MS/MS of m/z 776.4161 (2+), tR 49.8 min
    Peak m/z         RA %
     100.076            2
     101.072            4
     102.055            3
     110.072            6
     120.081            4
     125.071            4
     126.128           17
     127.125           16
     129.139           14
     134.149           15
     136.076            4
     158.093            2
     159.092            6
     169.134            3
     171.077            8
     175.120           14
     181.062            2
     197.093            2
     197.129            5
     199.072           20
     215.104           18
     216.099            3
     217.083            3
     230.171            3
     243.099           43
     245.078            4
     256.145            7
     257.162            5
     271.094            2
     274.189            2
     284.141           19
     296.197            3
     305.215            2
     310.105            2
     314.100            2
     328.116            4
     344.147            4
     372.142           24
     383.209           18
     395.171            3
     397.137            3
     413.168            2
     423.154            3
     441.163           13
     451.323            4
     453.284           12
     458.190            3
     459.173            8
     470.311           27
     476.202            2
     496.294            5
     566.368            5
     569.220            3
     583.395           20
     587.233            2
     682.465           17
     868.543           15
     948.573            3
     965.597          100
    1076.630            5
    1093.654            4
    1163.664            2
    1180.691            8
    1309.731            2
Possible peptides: {"[Delta:H(2)C(2)]-TDESQPWVLPVVR": "85%", "none of these": "15%"}
Theoretical neutral mass: 1550.8093 Da; Explained intensity: 79%; Cleavages seen: 10 of 12; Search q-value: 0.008; Precursor neutral mass: 1550.818 Da; Order not shown by the fragments: T1-D2, P10-V11
Identified fragments:
100.076	a1
101.072	imm. Q
102.055	imm. E
158.093	y1-NH3
159.092	imm. W
169.134	int. PV-CO
175.120	y1
197.129	int. PV
199.072	int. ES-H2O
215.104	a2
216.099	int. SQ
217.083	int. ES
243.099	b2
245.078	int. DE
256.145	int. PW-CO
257.162	y2-NH3
274.189	y2
284.141	int. PW
296.197	int. PVV
344.147	a3
372.142	b3
383.209	int. PWV
441.163	b4-H2O
453.284	y4-NH3
459.173	b4
470.311	y4
496.294	int. PWVL
566.368	y5-NH3
569.220	b5-H2O
583.395	y5
587.233	b5
682.465	y6
868.543	y7
948.573	y8-NH3
965.597	y8
1076.630	y9-NH3
1093.654	y9
1163.664	y10-NH3
1180.691	y10
1309.731	y11

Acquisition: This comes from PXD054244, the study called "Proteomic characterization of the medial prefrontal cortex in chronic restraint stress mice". The sample was prepared from Mus musculus. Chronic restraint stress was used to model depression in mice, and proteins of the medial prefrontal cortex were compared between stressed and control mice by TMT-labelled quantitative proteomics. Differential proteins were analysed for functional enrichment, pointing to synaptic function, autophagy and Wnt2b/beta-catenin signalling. Sample conditions: material: medial prefrontal cortex. Cleavage enzyme: trypsin. The data come from Orbitrap Fusion Lumos.